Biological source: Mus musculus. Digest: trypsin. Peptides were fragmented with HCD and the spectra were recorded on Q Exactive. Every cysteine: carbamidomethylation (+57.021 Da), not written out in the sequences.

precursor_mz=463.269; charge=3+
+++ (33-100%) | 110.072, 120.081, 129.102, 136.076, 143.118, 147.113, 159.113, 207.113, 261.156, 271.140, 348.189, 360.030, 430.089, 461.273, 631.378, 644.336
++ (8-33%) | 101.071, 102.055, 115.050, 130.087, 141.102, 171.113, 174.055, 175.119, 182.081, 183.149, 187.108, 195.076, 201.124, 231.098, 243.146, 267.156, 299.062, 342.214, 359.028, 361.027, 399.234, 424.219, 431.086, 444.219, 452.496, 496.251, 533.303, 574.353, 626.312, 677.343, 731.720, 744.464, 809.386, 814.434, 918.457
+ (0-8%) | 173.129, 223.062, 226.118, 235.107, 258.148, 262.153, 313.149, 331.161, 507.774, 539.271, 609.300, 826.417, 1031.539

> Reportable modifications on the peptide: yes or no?
Modified: yes (a diglycine remnant of ubiquitin on K2).

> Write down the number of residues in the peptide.
The peptide is 12 residues long.

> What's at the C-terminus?
Lysine, i.e. K.

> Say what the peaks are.
y1: 147.113
y2: 261.156
y3: 348.189
y4: 461.273
y5: 574.353
y6: 631.378
y7: 744.464
b2: 342.214
b5: 644.336
b7: 814.434
y1-H2O: 129.102
y1-NH3: 130.087
y2-H2O: 243.146
y3-NH3: 331.161
immonium Q: 101.071

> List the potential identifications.
VK(+114.04)SSQLGIISNK (confident, 99%)

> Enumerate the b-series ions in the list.
b2, b5 and b7.

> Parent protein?
Nonsense-mediated mRNA decay factor SMG7 (Smg7, Q5RJH6), residues 121 to 132.

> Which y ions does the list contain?
y1, y2, y3, y4, y5, y6 and y7.

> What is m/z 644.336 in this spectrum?
The ion observed at m/z 644.336 is b5. It represents the first 5 residues (VKSSQ), charge 1+.